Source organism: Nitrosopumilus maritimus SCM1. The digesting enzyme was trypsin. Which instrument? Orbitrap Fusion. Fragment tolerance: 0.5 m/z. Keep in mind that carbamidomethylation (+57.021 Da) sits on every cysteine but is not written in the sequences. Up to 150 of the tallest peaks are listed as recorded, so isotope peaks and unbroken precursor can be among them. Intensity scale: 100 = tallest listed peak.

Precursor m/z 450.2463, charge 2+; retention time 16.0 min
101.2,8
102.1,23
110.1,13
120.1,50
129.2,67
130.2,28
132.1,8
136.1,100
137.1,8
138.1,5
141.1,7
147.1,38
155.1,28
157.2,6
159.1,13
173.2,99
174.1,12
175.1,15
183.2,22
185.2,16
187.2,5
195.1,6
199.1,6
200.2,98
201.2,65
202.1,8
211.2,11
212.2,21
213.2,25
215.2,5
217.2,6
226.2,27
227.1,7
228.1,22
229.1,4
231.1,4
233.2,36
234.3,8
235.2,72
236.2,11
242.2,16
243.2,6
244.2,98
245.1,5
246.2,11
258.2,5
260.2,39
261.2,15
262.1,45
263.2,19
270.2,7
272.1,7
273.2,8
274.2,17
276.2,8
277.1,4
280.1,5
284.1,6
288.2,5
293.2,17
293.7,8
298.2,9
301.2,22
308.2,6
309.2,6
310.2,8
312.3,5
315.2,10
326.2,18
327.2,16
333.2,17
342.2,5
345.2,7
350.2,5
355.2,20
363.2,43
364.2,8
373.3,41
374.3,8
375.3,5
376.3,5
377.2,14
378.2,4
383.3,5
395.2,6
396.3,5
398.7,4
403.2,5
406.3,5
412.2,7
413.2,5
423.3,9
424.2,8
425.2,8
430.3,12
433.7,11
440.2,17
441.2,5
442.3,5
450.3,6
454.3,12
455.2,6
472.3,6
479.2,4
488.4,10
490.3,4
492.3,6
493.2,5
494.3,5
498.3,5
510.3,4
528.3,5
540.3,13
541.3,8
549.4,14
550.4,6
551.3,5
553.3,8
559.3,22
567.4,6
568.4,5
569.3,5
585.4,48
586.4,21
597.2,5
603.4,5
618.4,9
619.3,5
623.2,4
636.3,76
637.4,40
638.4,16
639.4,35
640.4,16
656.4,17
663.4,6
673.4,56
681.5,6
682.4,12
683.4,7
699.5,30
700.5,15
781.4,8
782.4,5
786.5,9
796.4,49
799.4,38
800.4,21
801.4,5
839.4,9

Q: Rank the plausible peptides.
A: AENPDIKI
Probability correct: 0.99

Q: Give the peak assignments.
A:
ion	m/z
y1	132.1
a2	173.2
b2-18	183.2
y2-18	242.2
y2	260.2
y5^2	293.2
b3-17	298.2
b3	315.2
y3	373.3
y3 13C	374.3
b4-17	395.2
b4	412.2
y4	488.4
b5-17	510.3
y5-18	567.4
y5	585.4
y5 13C	586.4
y6-18	681.5
y6-17	682.4
y6-17 13C	683.4
y6	699.5
y6 13C	700.5

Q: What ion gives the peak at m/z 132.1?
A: m/z 132.1 is due to y1, that is, the last residue (I), charge 1+.

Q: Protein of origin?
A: Probable transaldolase (tal, A9A413), residues 215 to 222.

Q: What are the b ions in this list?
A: b3 and b4.